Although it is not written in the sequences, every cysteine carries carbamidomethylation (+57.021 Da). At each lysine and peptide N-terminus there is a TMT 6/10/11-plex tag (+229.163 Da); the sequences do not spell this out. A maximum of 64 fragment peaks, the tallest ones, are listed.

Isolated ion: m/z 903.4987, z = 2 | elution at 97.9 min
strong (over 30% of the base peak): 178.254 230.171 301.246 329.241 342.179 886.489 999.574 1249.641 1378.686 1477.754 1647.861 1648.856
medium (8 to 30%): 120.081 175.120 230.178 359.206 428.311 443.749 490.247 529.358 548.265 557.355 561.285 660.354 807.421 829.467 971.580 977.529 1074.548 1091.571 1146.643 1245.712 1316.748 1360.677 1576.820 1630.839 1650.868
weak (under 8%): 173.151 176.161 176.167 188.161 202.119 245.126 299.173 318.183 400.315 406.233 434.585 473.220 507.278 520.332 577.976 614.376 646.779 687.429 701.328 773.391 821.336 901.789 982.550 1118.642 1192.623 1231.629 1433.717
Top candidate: VVEGTNGLFVAMPSR, 99%
PTMs: only the fixed ones; Explained intensity: 72%; Backbone bonds with an ion: 13 of 14; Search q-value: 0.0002; Taxon: Desulfitobacterium hafniense; Measured neutral mass: 1804.983 Da; Residues whose order the peaks leave open: P13-S14
Ion assignments: 230.17: cleaved tag, 886.49: b7, 1249.64: y12, 1477.75: y14, 329.24: b1, 301.25: a1, 999.57: b8, 342.18: y3-NH3, 1378.69: y13, 175.12: y1, 428.31: b2, 359.21: y3, 557.36: b3, 1146.64: b9, 120.08: immonium F, 977.53: y9, 971.58: a8, 1245.71: b10, 1091.57: y10, 561.29: y5, 490.25: y4, 1316.75: b11, 660.35: y6, 807.42: y7, 829.47: b6, 1360.68: y13-H2O, 1074.55: y10-NH3, 529.36: a3, 1192.62: y11, 245.13: y2-NH3, 318.18: GLF internal, 473.22: y4-NH3, 982.55: b8-NH3, 614.38: b4, 400.32: a2, 1118.64: a9, 1231.63: y12-H2O

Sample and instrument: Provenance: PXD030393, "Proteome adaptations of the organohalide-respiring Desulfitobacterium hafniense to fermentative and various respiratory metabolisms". The sample was prepared from Desulfitobacterium hafniense DCB-2. Protease for the digest: trypsin. The fragmentation method was HCD, and the measurements were made on Orbitrap Fusion Lumos.